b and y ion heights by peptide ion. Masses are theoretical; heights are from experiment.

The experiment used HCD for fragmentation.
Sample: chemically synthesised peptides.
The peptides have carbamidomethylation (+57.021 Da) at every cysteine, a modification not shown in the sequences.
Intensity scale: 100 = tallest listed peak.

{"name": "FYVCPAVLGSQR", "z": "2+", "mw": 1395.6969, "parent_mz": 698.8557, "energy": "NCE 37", "peakList": [[175.119,17,"y1"],[303.178,2,"y2"],[311.139,51,"b2"],[410.207,5,"b3"],[414.240,4,"y8++"],[447.231,15,"y4"],[494.256,2,"y9++"],[560.315,19,"y5"],[659.383,13,"y6"],[730.421,13,"y7"],[827.473,100,"y8"],[987.504,42,"y9"],[1086.572,25,"y10"]]}

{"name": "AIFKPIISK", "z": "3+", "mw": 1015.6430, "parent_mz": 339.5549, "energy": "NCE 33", "peakList": [[147.113,37,"y1"],[185.128,10,"b2"],[234.145,72,"y2"],[279.186,5,"y5++"],[343.234,5,"y6++"],[347.229,73,"y3"],[460.313,11,"y4"],[557.366,100,"y5"],[685.461,8,"y6"]]}

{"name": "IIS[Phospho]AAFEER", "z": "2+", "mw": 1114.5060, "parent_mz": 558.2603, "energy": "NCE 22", "peakList": [[175.119,3,"y1"],[227.175,42,"b2"],[304.162,7,"y2"],[394.174,8,"b3"],[433.204,8,"y3"],[465.211,3,"b4"],[501.718,23,"y8++"],[536.248,7,"b5"],[580.273,26,"y4"],[651.310,21,"y5"],[722.347,12,"y6"],[889.345,100,"y7"],[1002.429,6,"y8"]]}

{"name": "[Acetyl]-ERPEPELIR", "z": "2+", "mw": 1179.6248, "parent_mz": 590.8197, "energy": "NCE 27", "peakList": [[175.119,84,"y1"],[328.162,92,"b2"],[401.287,53,"y3"],[427.243,37,"y7++"],[505.293,85,"y8++"],[554.257,65,"b4"],[627.382,87,"y5"],[780.352,54,"b6"],[853.478,100,"y7"],[893.436,36,"b7"],[1006.520,51,"b8"]]}

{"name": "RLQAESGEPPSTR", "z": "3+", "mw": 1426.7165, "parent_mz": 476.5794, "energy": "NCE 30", "peakList": [[175.119,4,"y1"],[199.629,1,"b3++"],[230.629,10,"y4++"],[235.148,1,"b4++"],[270.192,4,"b2"],[279.156,91,"y5++"],[299.669,2,"b5++"],[343.185,2,"b6++"],[363.199,6,"y3"],[371.696,1,"b7++"],[398.251,13,"b3"],[460.251,58,"y4"],[469.288,18,"b4"],[557.304,100,"y5"],[598.331,27,"b5"],[685.363,12,"b6"],[686.347,5,"y6"],[742.384,37,"b7"],[743.368,17,"y7"],[830.400,6,"y8"],[871.427,49,"b8"]]}

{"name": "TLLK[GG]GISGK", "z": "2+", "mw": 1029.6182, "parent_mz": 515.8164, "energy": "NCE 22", "peakList": [[147.113,3,"y1"],[204.134,16,"y2"],[215.139,66,"b2"],[291.166,29,"y3"],[328.223,17,"b3"],[404.250,4,"y4"],[408.751,78,"y7++"],[461.272,47,"y5"],[465.293,12,"y8++"],[570.361,30,"b4"],[627.382,2,"b5"],[703.410,52,"y6"],[740.466,21,"b6"],[816.494,100,"y7"],[827.499,13,"b7"],[884.520,3,"b8"]]}

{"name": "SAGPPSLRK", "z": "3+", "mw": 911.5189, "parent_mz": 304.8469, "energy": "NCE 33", "peakList": [[147.113,4,"y1"],[159.076,12,"b2"],[216.098,2,"b3"],[300.695,8,"y5++"],[303.214,2,"y2"],[349.221,7,"y6++"],[416.298,4,"y3"],[503.330,18,"y4"],[600.383,100,"y5"],[697.436,2,"y6"]]}

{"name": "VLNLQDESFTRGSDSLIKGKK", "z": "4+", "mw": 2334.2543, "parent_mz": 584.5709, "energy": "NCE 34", "peakList": [[147.113,46,"y1"],[213.160,86,"b2"],[230.666,2,"y4++"],[275.208,8,"y2"],[287.208,4,"y5++"],[327.203,57,"b3"],[332.229,46,"y3"],[343.750,1,"y6++"],[387.266,18,"y7++"],[440.287,5,"b4"],[460.324,30,"y4"],[508.623,7,"y14+++"],[551.637,6,"y15+++"],[573.408,16,"y5"],[589.979,19,"y16+++"],[594.857,4,"y11++"],[632.666,13,"y17+++"],[645.380,14,"y12++"],[668.685,3,"b18+++"],[670.360,9,"y18+++"],[686.492,2,"y6"],[718.915,20,"y13++"],[746.069,4,"y20+++"],[762.431,48,"y14++"],[773.524,15,"y7"],[812.415,4,"b7"],[826.952,37,"y15++"],[884.465,100,"y16++"],[948.495,66,"y17++"],[1005.037,12,"y18++"],[1032.605,3,"y10"],[1062.058,3,"y19++"]]}

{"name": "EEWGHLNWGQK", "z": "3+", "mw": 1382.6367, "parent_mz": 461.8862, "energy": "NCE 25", "peakList": [[147.113,5,"y1"],[259.092,3,"b2"],[259.640,2,"y4++"],[332.193,11,"y3"],[441.733,23,"y7++"],[470.243,100,"y8++"],[518.272,9,"y4"],[563.283,69,"y9++"],[627.804,3,"y10++"],[632.315,9,"y5"],[745.399,14,"y6"],[939.480,2,"y8"]]}

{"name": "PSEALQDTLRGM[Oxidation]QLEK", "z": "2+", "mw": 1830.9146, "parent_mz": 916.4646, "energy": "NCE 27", "peakList": [[314.135,33,"b3"],[385.172,67,"b4"],[498.256,33,"b5"],[722.348,67,"b13++"],[741.341,67,"b7"],[759.901,33,"y13++"],[778.891,33,"b14++"],[843.412,100,"b15++"],[867.938,33,"y15++"],[1091.588,33,"y9"],[1206.615,33,"y10"],[1334.673,33,"y11"]]}

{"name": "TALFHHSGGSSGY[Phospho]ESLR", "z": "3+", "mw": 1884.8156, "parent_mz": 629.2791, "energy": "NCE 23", "peakList": [[173.092,36,"b2"],[175.119,5,"y1"],[286.176,11,"b3"],[375.235,5,"y3"],[397.701,5,"b7++"],[426.212,4,"b8++"],[433.245,2,"b4"],[446.184,12,"y7++"],[454.722,10,"b9++"],[489.700,2,"y8++"],[498.238,14,"b10++"],[504.278,7,"y4"],[541.754,9,"b11++"],[570.265,5,"b12++"],[590.238,5,"y11++"],[658.767,16,"y12++"],[691.780,5,"b13++"],[707.362,6,"b6"],[727.296,31,"y13++"],[747.307,5,"y5"],[756.301,2,"b14++"],[800.831,70,"y14++"],[804.329,16,"y6"],[856.359,2,"b16++"],[857.373,100,"y15++"],[891.361,13,"y7"],[892.891,7,"y16++"],[908.437,4,"b9"],[978.393,2,"y8"],[995.469,4,"b10"],[1035.414,5,"y9"],[1092.436,4,"y10"],[1179.468,5,"y11"]]}

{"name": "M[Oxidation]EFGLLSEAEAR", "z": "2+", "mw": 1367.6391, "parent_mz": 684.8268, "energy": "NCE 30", "peakList": [[175.119,10,"y1"],[246.156,16,"y2"],[277.085,36,"b2"],[375.199,5,"y3"],[424.154,32,"b3"],[446.236,16,"y4"],[481.175,10,"b4"],[575.278,13,"y5"],[594.259,7,"b5"],[662.310,81,"y6"],[775.394,85,"y7"],[888.479,25,"y8"],[945.500,100,"y9"],[1092.568,81,"y10"],[1221.611,9,"y11"]]}

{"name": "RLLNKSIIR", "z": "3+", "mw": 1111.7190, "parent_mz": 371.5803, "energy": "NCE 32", "peakList": [[175.119,36,"y1"],[270.192,33,"b2"],[288.203,41,"y2"],[308.711,3,"y5++"],[313.211,2,"b5++"],[356.727,26,"b6++"],[383.277,43,"b3"],[401.287,60,"y3"],[488.319,100,"y4"],[497.319,37,"b4"],[616.414,9,"y5"],[625.414,12,"b5"],[712.446,5,"b6"],[730.457,4,"y6"]]}